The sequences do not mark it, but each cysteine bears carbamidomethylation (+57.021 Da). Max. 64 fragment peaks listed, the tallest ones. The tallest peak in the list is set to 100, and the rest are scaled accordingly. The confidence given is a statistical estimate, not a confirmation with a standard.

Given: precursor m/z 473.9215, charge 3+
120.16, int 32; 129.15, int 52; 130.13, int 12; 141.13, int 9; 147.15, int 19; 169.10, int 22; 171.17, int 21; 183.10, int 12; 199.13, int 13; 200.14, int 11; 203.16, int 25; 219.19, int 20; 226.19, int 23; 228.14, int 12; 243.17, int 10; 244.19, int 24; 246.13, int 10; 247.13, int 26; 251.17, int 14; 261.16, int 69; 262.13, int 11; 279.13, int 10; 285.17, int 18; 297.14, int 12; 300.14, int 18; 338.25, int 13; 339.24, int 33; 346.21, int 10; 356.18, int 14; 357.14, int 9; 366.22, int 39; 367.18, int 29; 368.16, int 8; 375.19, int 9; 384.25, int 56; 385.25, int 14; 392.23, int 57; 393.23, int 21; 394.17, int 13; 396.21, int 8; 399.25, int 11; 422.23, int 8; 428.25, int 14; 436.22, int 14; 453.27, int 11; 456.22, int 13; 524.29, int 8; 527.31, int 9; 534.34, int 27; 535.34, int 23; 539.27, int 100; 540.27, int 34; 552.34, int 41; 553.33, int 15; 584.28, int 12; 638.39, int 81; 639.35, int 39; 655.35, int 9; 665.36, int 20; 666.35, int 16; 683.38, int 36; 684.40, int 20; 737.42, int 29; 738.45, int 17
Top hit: QVGVPAMVVFMNK
Certainty: almost certain
Share of listed intensity explained: 62%
Bonds covered: 10 of 12
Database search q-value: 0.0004
Source protein: Elongation factor Tu (tuf, A0A147J9N6)
Precursor neutral mass: 1418.743 Da
Residues the ladder does not order: Q1-V2, P5-A6
What each peak is:
120.16, int 32 "immonium F"; 129.15, int 52 "y1-H2O"; 130.13, int 12 "n/a"; 141.13, int 9 "n/a"; 147.15, int 19 "y1"; 169.10, int 22 "n/a"; 171.17, int 21 "n/a"; 183.10, int 12 "n/a"; 199.13, int 13 "n/a"; 200.14, int 11 "n/a"; 203.16, int 25 "n/a"; 219.19, int 20 "n/a"; 226.19, int 23 "n/a"; 228.14, int 12 "b2"; 243.17, int 10 "y2-H2O"; 244.19, int 24 "y2-NH3"; 246.13, int 10 "n/a"; 247.13, int 26 "n/a"; 251.17, int 14 "n/a"; 261.16, int 69 "y2"; 262.13, int 11 "n/a"; 279.13, int 10 "n/a"; 285.17, int 18 "b3"; 297.14, int 12 "n/a"; 300.14, int 18 "n/a"; 338.25, int 13 "n/a"; 339.24, int 33 "n/a"; 346.21, int 10 "n/a"; 356.18, int 14 "n/a"; 357.14, int 9 "n/a"; 366.22, int 39 "b4-H2O"; 367.18, int 29 "n/a"; 368.16, int 8 "n/a"; 375.19, int 9 "y3-NH3"; 384.25, int 56 "b4"; 385.25, int 14 "b4 M+1"; 392.23, int 57 "y3"; 393.23, int 21 "y3 M+1"; 394.17, int 13 "n/a"; 396.21, int 8 "n/a"; 399.25, int 11 "n/a"; 422.23, int 8 "n/a"; 428.25, int 14 "n/a"; 436.22, int 14 "n/a"; 453.27, int 11 "a5"; 456.22, int 13 "n/a"; 524.29, int 8 "n/a"; 527.31, int 9 "n/a"; 534.34, int 27 "b6-H2O"; 535.34, int 23 "n/a"; 539.27, int 100 "y4"; 540.27, int 34 "y4 M+1"; 552.34, int 41 "b6"; 553.33, int 15 "b6 M+1"; 584.28, int 12 "n/a"; 638.39, int 81 "y5"; 639.35, int 39 "y5 M+1"; 655.35, int 9 "n/a"; 665.36, int 20 "b7-H2O"; 666.35, int 16 "n/a"; 683.38, int 36 "b7"; 684.40, int 20 "b7 M+1"; 737.42, int 29 "y6"; 738.45, int 17 "y6 M+1"

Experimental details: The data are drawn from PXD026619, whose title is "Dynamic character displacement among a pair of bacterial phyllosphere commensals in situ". Organisms in this study: Rhizobium sp. Leaf68 and Sphingomonas sp. Leaf257. The peptides result from digestion with trypsin. Fragmentation: HCD; instrument: Orbitrap Fusion. Fragments were measured at unit resolution, so match them within 0.5 m/z.